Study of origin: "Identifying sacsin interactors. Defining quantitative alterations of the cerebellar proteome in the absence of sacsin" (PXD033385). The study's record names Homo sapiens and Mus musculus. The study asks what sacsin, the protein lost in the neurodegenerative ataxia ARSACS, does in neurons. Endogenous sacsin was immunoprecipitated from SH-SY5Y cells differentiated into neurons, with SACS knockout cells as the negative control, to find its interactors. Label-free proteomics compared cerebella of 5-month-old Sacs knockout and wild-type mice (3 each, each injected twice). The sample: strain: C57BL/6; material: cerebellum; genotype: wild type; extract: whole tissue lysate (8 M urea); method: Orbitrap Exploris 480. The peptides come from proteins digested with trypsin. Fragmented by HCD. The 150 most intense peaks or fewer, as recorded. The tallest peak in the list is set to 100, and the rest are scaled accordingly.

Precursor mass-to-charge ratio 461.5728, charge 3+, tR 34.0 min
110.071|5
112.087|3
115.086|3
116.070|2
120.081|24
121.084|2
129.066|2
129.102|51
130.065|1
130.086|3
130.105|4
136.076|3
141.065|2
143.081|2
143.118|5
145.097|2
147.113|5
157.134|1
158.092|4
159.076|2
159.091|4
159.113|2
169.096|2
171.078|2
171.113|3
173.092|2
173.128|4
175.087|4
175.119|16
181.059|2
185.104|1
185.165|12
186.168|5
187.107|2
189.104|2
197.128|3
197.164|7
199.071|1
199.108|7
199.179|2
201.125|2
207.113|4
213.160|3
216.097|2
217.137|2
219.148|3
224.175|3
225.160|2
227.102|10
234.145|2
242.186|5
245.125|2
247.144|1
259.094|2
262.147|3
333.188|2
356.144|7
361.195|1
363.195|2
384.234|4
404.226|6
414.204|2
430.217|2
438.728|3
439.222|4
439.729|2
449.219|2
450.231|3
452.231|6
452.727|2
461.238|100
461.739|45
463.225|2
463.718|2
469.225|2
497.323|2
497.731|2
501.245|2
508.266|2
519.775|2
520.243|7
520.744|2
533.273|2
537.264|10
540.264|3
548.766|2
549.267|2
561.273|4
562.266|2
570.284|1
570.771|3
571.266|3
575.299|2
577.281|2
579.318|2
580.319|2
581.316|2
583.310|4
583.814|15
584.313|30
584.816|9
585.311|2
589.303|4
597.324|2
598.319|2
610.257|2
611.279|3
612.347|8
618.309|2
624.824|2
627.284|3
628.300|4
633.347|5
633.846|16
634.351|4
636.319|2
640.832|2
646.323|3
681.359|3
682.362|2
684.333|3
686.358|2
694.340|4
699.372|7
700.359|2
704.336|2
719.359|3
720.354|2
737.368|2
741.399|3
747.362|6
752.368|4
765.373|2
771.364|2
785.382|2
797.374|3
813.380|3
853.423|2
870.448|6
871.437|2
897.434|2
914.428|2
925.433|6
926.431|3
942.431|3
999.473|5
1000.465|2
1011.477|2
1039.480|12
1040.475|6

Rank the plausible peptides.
{"RLNLDSFSSTSR": 0.99}

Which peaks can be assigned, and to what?
112.09 immonium R-17, 120.08 immonium F, 121.08 immonium F+i, 158.09 y1-17, 175.12 y1, 245.13 y2-17, 262.15 y2, 363.20 y3, 384.23 b3, 450.23 y4, 497.32 b4, 520.24 y5-17, 537.26 y5, 561.27 b10^2, 612.35 b5, 681.36 b6-18, 682.36 b6-18+i, 684.33 y6, 699.37 b6, 771.36 y7, 999.47 y9

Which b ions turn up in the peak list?
b3, b4, b5, b6 and b10.

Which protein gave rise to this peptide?
Protein transport protein Sec16A (Sec16a, E9QAT4, Mus musculus), residues 389 to 400.

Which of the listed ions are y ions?
y1, y2, y3, y4, y5, y6, y7 and y9.